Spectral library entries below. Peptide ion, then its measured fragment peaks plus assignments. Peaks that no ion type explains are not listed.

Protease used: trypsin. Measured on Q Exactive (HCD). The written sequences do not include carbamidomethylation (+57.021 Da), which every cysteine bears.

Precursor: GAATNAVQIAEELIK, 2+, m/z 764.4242
129.066	70	b2
129.102	64	y1-H2O
130.086	37	y1-NH3
143.118	19	int. AV-CO
145.097	19	int. AT-CO
147.113	80	y1
155.081	75	int. AT-H2O
157.133	100	int. IA-CO
171.113	22	int. AV
173.092	36	int. AT
185.128	37	int. IA
186.087	20	int. NA
200.103	64	b3
201.087	20	int. AE
216.098	40	int. TN
228.134	22	int. VQ
260.197	33	y2
269.124	20	int. ATN-H2O
283.140	24	b4-H2O
285.155	18	int. NAV
287.134	46	int. ATN
299.171	17	int. AVQ
301.150	30	b4
330.129	17	int. AEE
358.172	18	int. AATN
373.281	22	y3
398.167	44	b5-NH3
443.213	27	int. IAEE
468.220	17	b6-H2O
469.204	48	b6-NH3
486.231	24	b6
502.324	25	y4
568.270	17	b7-NH3
631.366	23	y5
700.399	17	y13 2+
702.403	68	y6
815.487	55	y7
926.520	49	y8-NH3
943.546	95	y8
1042.613	89	y9
1113.651	49	y10
1227.694	37	y11
Conf.: almost certain

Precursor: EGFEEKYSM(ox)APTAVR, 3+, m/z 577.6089
120.081	62	Imm-F
136.076	14	Imm-Y
159.076	3	a2
169.061	10	b2-H2O
171.113	6	int. AV
175.119	14	y1
177.102	6	int. GF-CO
187.071	8	b2
205.097	3	int. GF
235.074	4	int. SM(ox)
249.123	4	int. FE-CO
259.092	4	int. EE
270.145	3	int. APT
272.166	32	y5 2+
274.187	3	y2
277.118	13	int. FE
316.129	7	b3-H2O
334.139	4	b3
341.181	3	int. APTA
345.224	9	y3
445.172	7	b4-H2O
446.272	24	y4
525.314	6	y5-H2O
526.294	3	y5-NH3
538.299	3	y10-CH4SO 2+
543.325	100	y5
570.297	6	y10 2+
574.215	4	b5-H2O
614.362	26	y6
625.813	3	y11-H2O 2+
634.818	5	y11 2+
690.335	5	y12-H2O 2+
690.835	5	y12-H2O 2+ isotope
697.397	4	y7-CH4SO
699.341	4	y12 2+
702.309	4	b6-H2O
761.396	5	y7
784.430	7	y8-CH4SO
848.430	8	y8
865.371	6	b7-H2O
947.494	7	y9-CH4SO
952.404	6	b8-H2O
1011.493	8	y9
Conf.: almost certain

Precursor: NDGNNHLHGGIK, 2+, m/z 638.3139
88.040	7	Imm-D
110.072	46	Imm-H
129.102	100	y1-H2O
130.086	43	y1-NH3
147.113	74	y1
195.088	5	int. HG
202.082	13	a2
230.077	29	b2
252.109	7	int. NH
260.197	10	y2
287.098	6	b3
317.218	11	y3
365.193	9	int. NHL
374.240	46	y4
381.224	6	y7 2+
438.247	6	y8 2+
500.206	6	b10-NH3 2+
508.720	11	b10 2+
511.299	36	y5
515.267	8	y10-NH3 2+
523.780	27	y10 2+
572.779	9	y11-NH3 2+
581.294	14	y11 2+
624.382	21	y6
629.311	10	parent-H2O 2+
629.801	38	parent-NH3 2+
635.216	5	b6-NH3
652.244	10	b6
748.300	5	b7-NH3
761.442	17	y7
765.323	7	b7
875.484	8	y8
902.391	5	b8
1046.549	7	y10
1047.546	7	y10 isotope
Conf.: almost certain

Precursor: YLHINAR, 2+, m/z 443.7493
86.097	100	Imm-L/I
110.072	44	Imm-H
136.076	43	Imm-Y
175.119	8	y1
223.155	8	int. LH-CO
249.160	20	a2
251.150	10	int. LH
305.674	57	y5 2+
360.199	12	y3
362.217	6	y6 2+
414.214	5	b3
473.283	27	y4
610.343	25	y5
Conf.: highly likely

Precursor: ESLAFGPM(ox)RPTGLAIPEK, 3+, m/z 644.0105
147.113	18	y1
157.134	3	int. LA-CO
173.129	5	int. SL-CO
185.129	4	int. LA
189.087	8	a2
191.118	4	int. AF-CO
199.071	18	b2-H2O
199.108	8	int. PT
201.123	6	int. SL
217.082	16	b2
219.113	4	int. AF
227.103	17	int. PE
258.145	7	y2-H2O
276.155	9	y2
312.155	45	b3-H2O
330.166	9	b3
355.198	12	y3-H2O
373.208	100	y3
383.192	18	b4-H2O
486.293	4	y4
659.878	17	y13-CH4SO 2+
663.366	10	y12 2+
691.877	27	y13 2+
692.378	28	y13 2+ isotope
733.416	11	y14-CH4SO 2+
733.916	11	y14-CH4SO 2+ isotope
765.411	20	y14 2+
768.930	9	y15-CH4SO 2+
800.929	10	y15 2+
801.431	12	y15 2+ isotope
Conf.: almost certain